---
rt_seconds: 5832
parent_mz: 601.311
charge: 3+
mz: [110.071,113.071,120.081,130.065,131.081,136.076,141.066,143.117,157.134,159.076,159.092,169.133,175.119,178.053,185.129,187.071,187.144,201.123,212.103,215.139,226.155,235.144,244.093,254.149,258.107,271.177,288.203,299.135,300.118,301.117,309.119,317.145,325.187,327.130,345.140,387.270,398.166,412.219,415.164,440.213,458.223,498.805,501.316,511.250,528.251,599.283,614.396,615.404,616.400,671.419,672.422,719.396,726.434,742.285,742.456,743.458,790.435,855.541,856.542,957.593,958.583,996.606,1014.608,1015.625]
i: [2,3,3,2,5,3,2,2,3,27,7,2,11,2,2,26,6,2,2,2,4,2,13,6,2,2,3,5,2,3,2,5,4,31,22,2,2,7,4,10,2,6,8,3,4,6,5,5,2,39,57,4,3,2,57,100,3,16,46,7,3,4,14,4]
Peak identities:
| m/z | ion |
|---|---|
| 719.396 | y7 |
| 790.435 | y8 +A |
| 415.164 | b3 +[+26.0157]-IC[+57.0215]D |
| 528.251 | b4 +I |
| 599.283 | b5 +A |
| 201.123 | y2-NH3 |
| 110.071 | immonium H |
| 159.092 | immonium W |
Proposed sequence: [+26.0157]-IC[+57.0215]DIAINWAGGLHHAK - 0.40
Observed mass: 1800.911 Da

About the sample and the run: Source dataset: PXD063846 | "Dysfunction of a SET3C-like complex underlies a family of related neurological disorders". The sample was obtained from Mus musculus. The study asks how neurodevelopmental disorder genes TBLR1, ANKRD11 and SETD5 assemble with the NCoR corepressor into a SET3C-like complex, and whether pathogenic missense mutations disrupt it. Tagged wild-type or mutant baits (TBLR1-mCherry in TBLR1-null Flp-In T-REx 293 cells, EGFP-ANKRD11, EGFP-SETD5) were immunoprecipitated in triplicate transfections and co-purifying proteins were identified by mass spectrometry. Sample conditions: strain: Flp-In T-REx 293; material: cells; genotype: TBLR1 knockout; treatment: bait: wild-type TBLR1-mCherry. enzyme=trypsin. Fragmentation mode: HCD.